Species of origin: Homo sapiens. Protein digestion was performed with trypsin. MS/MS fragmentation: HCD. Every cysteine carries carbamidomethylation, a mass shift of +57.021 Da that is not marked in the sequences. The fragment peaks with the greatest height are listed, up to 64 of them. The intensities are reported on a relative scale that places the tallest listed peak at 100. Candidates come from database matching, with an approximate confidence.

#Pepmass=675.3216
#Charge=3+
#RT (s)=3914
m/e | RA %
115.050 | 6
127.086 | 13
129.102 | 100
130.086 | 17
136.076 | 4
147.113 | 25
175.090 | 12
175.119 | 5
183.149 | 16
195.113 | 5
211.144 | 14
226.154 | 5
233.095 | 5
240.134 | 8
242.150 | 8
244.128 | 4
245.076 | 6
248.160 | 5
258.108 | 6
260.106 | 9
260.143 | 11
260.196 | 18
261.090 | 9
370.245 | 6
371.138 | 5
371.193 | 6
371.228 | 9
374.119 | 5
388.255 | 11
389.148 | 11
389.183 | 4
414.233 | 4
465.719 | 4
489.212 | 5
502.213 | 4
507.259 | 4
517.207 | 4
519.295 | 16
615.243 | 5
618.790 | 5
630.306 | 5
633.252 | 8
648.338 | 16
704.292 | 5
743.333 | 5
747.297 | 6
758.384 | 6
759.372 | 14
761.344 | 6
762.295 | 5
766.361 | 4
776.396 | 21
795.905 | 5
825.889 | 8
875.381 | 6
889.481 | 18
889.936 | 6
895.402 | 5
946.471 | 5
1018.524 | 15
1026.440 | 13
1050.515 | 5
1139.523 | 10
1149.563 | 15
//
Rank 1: [Carbamyl]-AMKDEEKMEIQEMQLK, probability 50% or [Carbamyl]-AMKDEEKMELQEMQLK, probability 50%
These differ only by I and L, which have the same mass.
Ions assigned (first sequence):
m/z 115.050: b1
m/z 129.102: y1-H2O
m/z 130.086: y1-NH3
m/z 147.113: y1
m/z 260.196: y2
m/z 370.245: y3-H2O
m/z 371.138: internal-QEM-H2O
m/z 371.193: internal-EIQ
m/z 371.228: y3-NH3
m/z 374.119: internal-DEE
m/z 388.255: y3
m/z 389.148: internal-QEM
m/z 389.183: internal-EKM
m/z 489.212: b4
m/z 502.213: internal-KDEE
m/z 517.207: internal-QEMQ
m/z 519.295: y4
m/z 648.338: y5
m/z 747.297: b6
m/z 758.384: y6-H2O
m/z 759.372: y6-NH3
m/z 776.396: y6
m/z 825.889: y13++
m/z 889.481: y7
m/z 889.936: y14++
m/z 1018.524: y8
m/z 1149.563: y9